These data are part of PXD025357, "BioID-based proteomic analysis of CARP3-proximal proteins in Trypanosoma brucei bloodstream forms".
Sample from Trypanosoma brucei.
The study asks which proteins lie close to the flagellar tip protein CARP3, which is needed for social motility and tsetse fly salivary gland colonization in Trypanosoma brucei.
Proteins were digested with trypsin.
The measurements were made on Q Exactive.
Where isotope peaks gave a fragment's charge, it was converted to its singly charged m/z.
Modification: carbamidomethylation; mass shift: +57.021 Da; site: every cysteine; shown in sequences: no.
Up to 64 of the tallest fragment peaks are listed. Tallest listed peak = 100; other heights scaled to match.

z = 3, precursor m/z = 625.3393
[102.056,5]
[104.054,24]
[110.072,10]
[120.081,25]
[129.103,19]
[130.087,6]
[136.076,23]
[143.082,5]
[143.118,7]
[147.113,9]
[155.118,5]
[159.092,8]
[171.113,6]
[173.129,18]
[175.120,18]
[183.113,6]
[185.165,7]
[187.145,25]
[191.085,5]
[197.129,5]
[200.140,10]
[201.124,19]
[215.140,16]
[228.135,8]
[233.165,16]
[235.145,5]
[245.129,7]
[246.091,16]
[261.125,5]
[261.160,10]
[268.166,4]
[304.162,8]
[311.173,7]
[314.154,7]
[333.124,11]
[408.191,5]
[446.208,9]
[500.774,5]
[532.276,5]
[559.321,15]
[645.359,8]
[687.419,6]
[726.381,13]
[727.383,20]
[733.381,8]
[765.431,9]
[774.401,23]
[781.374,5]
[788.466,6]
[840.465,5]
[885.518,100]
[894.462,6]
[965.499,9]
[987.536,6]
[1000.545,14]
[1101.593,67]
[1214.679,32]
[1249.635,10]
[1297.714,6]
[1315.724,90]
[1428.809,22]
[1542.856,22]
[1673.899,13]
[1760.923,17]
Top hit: LSMNITITDPTKAEAIR (secure)
PTMs: none; Calculated monoisotopic mass: 1872.9979 Da; Precursor mass error: -1.0 ppm; Bonds covered: 13 of 16; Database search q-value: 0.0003; Measured neutral mass: 1872.996 Da
Peak assignments:
- immonium E, 102.056
- immonium M, 104.054
- a2, 173.129
- y1, 175.120
- b2-18, 183.113
- IT-28 internal, 187.145
- IT-18 internal, 197.129
- KA internal, 200.140
- b2, 201.124
- IT internal, 215.140
- NI internal, 228.135
- MN internal, 246.091
- b3-18, 314.154
- SMN internal, 333.124
- b4, 446.208
- y9^2+, 500.774
- y5, 559.321
- y6, 687.419
- y7, 788.466
- y8, 885.518
- y9, 1000.545
- y10, 1101.593
- y11, 1214.679
- y12-18, 1297.714
- y12, 1315.724
- y13, 1428.809
- y14, 1542.856
- y15, 1673.899
- y16, 1760.923